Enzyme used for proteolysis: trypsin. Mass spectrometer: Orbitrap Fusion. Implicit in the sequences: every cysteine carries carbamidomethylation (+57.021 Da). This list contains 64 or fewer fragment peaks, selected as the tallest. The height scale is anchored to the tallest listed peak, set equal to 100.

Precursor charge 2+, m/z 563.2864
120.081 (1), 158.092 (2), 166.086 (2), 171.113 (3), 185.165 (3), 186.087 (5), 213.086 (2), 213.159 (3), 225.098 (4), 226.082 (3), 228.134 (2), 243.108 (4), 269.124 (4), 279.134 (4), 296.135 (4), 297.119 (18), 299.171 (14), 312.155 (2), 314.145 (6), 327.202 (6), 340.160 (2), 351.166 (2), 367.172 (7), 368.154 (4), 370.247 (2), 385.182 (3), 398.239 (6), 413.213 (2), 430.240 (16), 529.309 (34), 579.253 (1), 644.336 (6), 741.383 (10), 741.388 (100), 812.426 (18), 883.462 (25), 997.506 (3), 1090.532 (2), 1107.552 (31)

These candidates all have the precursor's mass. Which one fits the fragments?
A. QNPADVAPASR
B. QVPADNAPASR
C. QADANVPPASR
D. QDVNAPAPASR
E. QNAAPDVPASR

Best fit: E

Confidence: confident, 99%
Assignments: {"158.092": "y1-NH3", "186.087": "internal NA", "213.086": "internal PD", "225.098": "b2-H2O", "226.082": "b2-NH3", "243.108": "b2", "296.135": "b3-H2O", "297.119": "b3-NH3", "312.155": "internal PDV", "314.145": "b3", "367.172": "b4-H2O", "368.154": "b4-NH3", "385.182": "b4", "413.213": "y4-NH3", "430.240": "y4", "529.309": "y5", "579.253": "b6-H2O", "644.336": "y6", "741.388": "y7", "812.426": "y8", "883.462": "y9", "997.506": "y10"}